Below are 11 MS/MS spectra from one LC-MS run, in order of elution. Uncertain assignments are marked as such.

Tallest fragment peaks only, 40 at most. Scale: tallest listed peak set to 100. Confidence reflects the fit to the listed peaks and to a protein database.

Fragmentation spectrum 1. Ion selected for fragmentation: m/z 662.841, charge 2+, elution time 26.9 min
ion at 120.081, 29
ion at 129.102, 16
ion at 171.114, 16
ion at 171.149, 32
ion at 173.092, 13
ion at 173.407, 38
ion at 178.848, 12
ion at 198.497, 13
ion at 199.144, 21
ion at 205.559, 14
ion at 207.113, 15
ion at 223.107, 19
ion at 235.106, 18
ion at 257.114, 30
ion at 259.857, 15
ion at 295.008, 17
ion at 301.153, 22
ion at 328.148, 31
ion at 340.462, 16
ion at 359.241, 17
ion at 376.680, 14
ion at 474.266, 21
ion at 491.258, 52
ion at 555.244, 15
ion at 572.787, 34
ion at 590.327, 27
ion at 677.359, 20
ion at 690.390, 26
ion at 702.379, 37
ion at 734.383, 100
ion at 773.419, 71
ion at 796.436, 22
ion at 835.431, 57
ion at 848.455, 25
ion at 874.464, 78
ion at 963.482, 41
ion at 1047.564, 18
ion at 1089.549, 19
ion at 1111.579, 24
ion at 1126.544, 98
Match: VVYDSALTETAR (80%); else something else (20%)
Labelled peaks: a2 at 171.15, b2 at 199.14, y6 at 690.39, y8 at 848.46, y9 at 963.48, y10 at 1126.54

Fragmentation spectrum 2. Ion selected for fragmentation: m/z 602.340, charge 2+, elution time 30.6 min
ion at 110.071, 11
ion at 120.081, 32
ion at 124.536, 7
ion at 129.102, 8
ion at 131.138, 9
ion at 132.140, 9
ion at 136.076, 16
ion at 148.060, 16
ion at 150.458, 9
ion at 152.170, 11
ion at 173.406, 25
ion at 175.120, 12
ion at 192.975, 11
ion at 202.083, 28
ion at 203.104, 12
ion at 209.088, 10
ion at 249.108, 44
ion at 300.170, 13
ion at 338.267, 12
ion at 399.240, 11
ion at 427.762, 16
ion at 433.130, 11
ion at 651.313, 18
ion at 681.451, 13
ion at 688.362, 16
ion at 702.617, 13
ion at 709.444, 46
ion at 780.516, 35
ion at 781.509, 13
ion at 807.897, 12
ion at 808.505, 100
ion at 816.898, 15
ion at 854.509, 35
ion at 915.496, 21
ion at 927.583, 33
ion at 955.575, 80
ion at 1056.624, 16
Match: IARPASIVFTE (80%); else something else (20%)
Labelled peaks: imm(F) at 120.08, y1 at 148.06, y2 at 249.11, b7 at 709.44, a8 at 780.52, b8 at 808.51, a9 at 927.58, b9 at 955.58, b10 at 1056.62

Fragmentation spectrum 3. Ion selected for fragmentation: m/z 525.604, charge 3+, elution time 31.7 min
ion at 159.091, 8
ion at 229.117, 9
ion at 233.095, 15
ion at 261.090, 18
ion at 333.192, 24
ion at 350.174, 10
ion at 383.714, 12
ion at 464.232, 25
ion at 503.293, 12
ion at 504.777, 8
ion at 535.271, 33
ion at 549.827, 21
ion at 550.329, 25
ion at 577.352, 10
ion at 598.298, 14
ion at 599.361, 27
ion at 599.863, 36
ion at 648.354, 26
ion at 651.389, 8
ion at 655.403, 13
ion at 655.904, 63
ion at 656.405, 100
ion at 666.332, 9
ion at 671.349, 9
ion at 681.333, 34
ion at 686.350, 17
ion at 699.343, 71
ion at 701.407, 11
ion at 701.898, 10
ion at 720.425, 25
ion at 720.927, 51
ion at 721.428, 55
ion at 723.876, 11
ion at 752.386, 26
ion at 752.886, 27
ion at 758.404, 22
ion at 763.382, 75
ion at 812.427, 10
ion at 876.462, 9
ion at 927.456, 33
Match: ATRPDGTIDLAMWK (99%)
Mods: none | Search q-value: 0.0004 | From protein: Phage tail sheath protein (FEAC_28460, A0A0D8FR14) | Residues: 255-268 | Organism: Ferrimicrobium acidiphilum | Order not fixed by the main ion series: T2-G6, W13-K14
Labelled peaks: imm(W) at 159.09, y2 at 333.19, b7++ at 350.17, y3 at 464.23, y4 at 535.27, b6 at 598.30, y5 at 648.35, a7 at 671.35, b7-H2O at 681.33, b7 at 699.34, y13++ at 752.39, y13++ iso1 at 752.89, y6 at 763.38, b8 at 812.43, y7 at 876.46, b9 at 927.46

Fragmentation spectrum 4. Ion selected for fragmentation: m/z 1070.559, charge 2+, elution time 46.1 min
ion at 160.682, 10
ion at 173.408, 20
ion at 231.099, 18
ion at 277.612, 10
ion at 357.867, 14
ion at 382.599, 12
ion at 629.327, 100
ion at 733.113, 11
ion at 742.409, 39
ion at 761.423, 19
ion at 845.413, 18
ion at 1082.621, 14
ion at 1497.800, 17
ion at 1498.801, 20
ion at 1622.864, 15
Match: SLAEQ[Deamidated]LSQ[Deamidated]QANLLLPLEDR (35%); else SLAEQ[Deamidated]LSQQ[Deamidated]ANLLLPLEDR (20%); else something else (45%)
Labelled peaks under the best match: y5 at 629.33, y6 at 742.41, y9 at 1082.62, y13 at 1497.80, y13 iso1 at 1498.80

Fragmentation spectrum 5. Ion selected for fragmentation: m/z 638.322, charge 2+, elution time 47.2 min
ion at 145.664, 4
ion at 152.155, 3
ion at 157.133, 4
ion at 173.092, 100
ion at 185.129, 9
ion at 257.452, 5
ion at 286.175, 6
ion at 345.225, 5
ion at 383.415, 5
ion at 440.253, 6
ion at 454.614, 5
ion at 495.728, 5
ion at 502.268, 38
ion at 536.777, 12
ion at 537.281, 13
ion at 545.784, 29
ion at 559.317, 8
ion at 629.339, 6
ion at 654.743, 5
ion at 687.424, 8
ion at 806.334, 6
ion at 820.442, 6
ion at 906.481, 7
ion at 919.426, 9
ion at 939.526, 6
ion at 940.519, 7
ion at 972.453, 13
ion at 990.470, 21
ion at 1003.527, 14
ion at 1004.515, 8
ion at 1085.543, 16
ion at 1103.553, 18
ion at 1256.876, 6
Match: YGWGSPTGIALPG (85%); else something else (15%)
Mods: none | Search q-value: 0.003 | From protein: Penicillin-binding protein PbpB (pbpB1, A0A0D8FXR8) | Residues: 429-441 | Organism: Ferrimicrobium acidiphilum | Order not fixed by the main ion series: Y1-G8, P12-G13
Labelled peaks: int IA-CO at 157.13, y2 at 173.09, int IA at 185.13, y3 at 286.18, b8 at 806.33, b9 at 919.43, b10-H2O at 972.45, b10 at 990.47, b11-H2O at 1085.54, b11 at 1103.55

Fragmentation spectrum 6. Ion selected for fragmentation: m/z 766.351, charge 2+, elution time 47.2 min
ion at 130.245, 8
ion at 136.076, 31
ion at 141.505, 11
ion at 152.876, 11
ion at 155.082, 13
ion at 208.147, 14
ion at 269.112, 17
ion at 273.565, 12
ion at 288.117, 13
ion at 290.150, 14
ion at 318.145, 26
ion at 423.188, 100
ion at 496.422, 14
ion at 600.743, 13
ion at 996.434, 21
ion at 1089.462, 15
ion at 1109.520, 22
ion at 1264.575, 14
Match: TEGLFAFDDIPGYS (85%); else something else (15%)
Mods: none | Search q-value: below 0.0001 | From protein: Isocitrate dehydrogenase [NADP] (icd1, A0A0D8FWG7) | Residues: 465-478 | Organism: Ferrimicrobium acidiphilum | Order not fixed by the main ion series: T1-G3, L4-D9, P11-G12, Y13-S14
Labelled peaks: imm(Y) at 136.08, int PG at 155.08, y2 at 269.11, b3 at 288.12, int PGY at 318.15, y4 at 423.19, b9 at 996.43, b10 at 1109.52

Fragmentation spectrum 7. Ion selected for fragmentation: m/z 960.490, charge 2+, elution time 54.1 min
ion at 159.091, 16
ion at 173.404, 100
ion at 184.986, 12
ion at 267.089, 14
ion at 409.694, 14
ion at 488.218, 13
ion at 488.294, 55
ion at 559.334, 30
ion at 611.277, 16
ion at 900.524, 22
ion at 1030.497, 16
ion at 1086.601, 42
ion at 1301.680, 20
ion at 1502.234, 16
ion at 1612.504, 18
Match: GIWDFSQWDLLAPMIK (90%)
Mods: none | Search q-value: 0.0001 | From protein: 4-(Hydroxymethyl)benzenesulfonate dehydrogenase TsaD1 (tsaD1, A0A0D8FVS9) | Residues: 264-279 | Organism: Ferrimicrobium acidiphilum | Order not fixed by the main ion series: G1-F5, S6-Q7, D9-L11, P13-K16
Labelled peaks: imm(W) at 159.09, y4 at 488.29, y5 at 559.33, y8 at 900.52, y9 at 1086.60, y11 at 1301.68

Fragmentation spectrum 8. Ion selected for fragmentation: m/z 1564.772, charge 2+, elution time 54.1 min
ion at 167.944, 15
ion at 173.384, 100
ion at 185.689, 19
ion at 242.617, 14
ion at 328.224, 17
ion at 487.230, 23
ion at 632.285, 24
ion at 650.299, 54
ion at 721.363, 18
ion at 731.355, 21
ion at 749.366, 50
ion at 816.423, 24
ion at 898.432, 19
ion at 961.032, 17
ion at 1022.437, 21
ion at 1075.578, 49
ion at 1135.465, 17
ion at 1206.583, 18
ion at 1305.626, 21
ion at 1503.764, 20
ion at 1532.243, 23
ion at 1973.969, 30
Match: SAWAAYVPGAFPDNVVSYSAPNASTVVFQL (60%); else something else (40%)
Labelled peaks: b5 at 487.23, b6-H2O at 632.29, b6 at 650.30, a7 at 721.36, b7-H2O at 731.36, b7 at 749.37, y10 at 1075.58

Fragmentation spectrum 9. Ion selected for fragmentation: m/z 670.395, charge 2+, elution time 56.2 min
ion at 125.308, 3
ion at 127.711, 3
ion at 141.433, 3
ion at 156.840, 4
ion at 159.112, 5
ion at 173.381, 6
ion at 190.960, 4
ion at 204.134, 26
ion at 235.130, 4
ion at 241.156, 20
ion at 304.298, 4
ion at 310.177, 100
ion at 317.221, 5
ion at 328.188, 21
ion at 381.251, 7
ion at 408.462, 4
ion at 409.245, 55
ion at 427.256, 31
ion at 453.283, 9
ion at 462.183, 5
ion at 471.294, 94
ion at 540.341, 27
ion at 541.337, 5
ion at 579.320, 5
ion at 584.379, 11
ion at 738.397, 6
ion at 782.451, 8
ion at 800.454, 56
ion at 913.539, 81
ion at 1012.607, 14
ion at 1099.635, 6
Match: [Formyl]-VLSVLESLPGIGK (90%)
Mods: formylation on the N-terminus | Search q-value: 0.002 | From protein: Integration host factor-like helix-two turn-helix domain-containing protein (FEAC_19520, A0A0D8FVS0) | Residues: 58-70 | Organism: Ferrimicrobium acidiphilum | Order not fixed by the main ion series: V1-L2, E6-S7, P9-G10, G12-K13
Labelled peaks: y2 at 204.13, b2 at 241.16, b3-H2O at 310.18, y3 at 317.22, b3 at 328.19, int LPGI at 381.25, b4-H2O at 409.25, b4 at 427.26, y5 at 471.29, b5 at 540.34, y6 at 584.38, y8 at 800.45, y9 at 913.54, y10 at 1012.61, y11 at 1099.64

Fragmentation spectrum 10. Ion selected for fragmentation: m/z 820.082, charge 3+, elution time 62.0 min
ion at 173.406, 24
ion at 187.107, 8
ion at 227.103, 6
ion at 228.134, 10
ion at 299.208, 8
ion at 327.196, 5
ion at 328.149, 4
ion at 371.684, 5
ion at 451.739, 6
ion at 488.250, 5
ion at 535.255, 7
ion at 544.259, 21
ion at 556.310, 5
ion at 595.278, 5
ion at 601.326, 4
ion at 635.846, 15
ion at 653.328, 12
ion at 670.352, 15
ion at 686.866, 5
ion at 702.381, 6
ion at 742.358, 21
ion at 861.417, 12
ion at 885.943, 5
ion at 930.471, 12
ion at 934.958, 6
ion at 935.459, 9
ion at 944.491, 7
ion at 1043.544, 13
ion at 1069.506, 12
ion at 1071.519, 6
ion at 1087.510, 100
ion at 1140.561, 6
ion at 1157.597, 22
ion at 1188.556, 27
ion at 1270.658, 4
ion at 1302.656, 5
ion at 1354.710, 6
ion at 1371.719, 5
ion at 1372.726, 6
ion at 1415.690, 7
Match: LGGVTQNPYLNLTPETW[Oxidation]YFTK (35%); else something else (65%)
Labelled peaks: int PE at 227.10, b3 at 228.13, int TPE at 328.15, y5-H2O++ at 371.68, int NPYL at 488.25, y8-H2O++ at 535.26, y8++ at 544.26, b6 at 556.31, b7-NH3 at 653.33, b7 at 670.35, int PYLNLT at 702.38, y5-H2O at 742.36, y6 at 861.42, y14-H2O++ at 885.94, b9 at 930.47, b10 at 1043.54, y8-H2O at 1069.51, y8 at 1087.51, b11-NH3 at 1140.56, b11 at 1157.60, y9 at 1188.56, b13-NH3 at 1354.71, b13 at 1371.72, b13 iso1 at 1372.73, y11 at 1415.69

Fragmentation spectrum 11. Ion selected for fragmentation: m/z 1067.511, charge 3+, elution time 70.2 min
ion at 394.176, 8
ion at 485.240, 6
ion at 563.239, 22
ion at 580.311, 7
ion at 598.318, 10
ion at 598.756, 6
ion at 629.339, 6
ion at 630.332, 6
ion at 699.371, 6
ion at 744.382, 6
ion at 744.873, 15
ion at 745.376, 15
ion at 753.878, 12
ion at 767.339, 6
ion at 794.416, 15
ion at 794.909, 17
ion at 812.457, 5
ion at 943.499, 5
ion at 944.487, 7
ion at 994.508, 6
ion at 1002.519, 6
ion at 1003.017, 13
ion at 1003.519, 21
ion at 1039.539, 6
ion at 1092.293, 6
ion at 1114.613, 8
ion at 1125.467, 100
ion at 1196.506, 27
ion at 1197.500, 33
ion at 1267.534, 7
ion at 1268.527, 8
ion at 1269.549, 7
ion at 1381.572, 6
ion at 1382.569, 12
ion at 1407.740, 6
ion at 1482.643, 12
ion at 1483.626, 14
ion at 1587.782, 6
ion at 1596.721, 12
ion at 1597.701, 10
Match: Q[Deamidated]AGINITLSSASFNTVITNAAPC[Carbamidomethyl]TSSQASC[Carbamidomethyl]K (80%); else QAGIN[Deamidated]ITLSSASFNTVITNAAPC[Carbamidomethyl]TSSQASC[Carbamidomethyl]K (5%)
From protein: Periplasmic oligopeptide-binding protein (oppA, A0A0D8FXN5) | Residues: 489-519 | Organism: Ferrimicrobium acidiphilum
Labelled peaks under the best match: y3 at 394.18, b5 at 485.24, y10++ at 563.24, b6-H2O at 580.31, b6 at 598.32, y11++ at 598.76, b7 at 699.37, y7 at 767.34, b8 at 812.46, b11-H2O at 1039.54, y10 at 1125.47, y11 at 1196.51, y11 iso1 at 1197.50, y12 at 1267.53, y12 iso1 at 1268.53, y13 at 1381.57, y14 at 1482.64, b16-H2O at 1587.78

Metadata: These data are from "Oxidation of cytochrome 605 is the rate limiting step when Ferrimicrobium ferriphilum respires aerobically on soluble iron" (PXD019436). Derived from Ferrimicrobium acidiphilum DSM 19497. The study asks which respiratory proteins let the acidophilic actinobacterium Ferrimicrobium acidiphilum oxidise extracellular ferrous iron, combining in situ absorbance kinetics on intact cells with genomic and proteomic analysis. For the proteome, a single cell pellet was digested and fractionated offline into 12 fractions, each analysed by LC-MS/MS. Sample details: strain: DSM 19497; material: cells. The protein sample was treated with trypsin for digestion. Spectra were acquired by HCD fragmentation; the instrument was Orbitrap Fusion.